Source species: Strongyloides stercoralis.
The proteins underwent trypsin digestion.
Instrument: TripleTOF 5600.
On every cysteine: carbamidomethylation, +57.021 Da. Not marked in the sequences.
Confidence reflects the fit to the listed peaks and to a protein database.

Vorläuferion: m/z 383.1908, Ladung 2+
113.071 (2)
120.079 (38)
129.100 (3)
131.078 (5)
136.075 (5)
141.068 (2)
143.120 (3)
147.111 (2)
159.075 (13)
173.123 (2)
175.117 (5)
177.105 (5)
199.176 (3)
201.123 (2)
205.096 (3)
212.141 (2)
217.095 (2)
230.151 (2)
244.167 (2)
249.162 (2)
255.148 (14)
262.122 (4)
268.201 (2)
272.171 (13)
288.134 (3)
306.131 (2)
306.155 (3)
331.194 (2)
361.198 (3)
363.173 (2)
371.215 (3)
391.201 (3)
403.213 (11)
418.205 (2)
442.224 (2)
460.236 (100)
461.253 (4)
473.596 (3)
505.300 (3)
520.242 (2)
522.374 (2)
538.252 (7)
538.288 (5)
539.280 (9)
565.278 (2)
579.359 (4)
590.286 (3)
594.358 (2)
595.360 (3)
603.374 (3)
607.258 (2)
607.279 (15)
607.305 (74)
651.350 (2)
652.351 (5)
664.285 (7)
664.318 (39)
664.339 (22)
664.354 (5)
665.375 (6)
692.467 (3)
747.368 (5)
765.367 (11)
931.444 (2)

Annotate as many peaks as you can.
120.08: F immonium, 141.07: b2-H2O, 159.08: b2, 175.12: y1, 205.10: internal GF, 255.15: y2-NH3, 272.17: y2, 288.13: b3-H2O, 363.17: b4, 403.21: y3, 442.22: y4-H2O, 460.24: y4, 590.29: y5-NH3, 607.31: y5, 664.32: y6, 765.37: precursor

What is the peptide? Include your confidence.
TGFGMPR
Conf.: 99%
Other candidates: none found

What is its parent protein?
Calponin homolog OV9M (A0AAF5D5B8), residues 237 to 243; it is shared, with other genes numbering 1.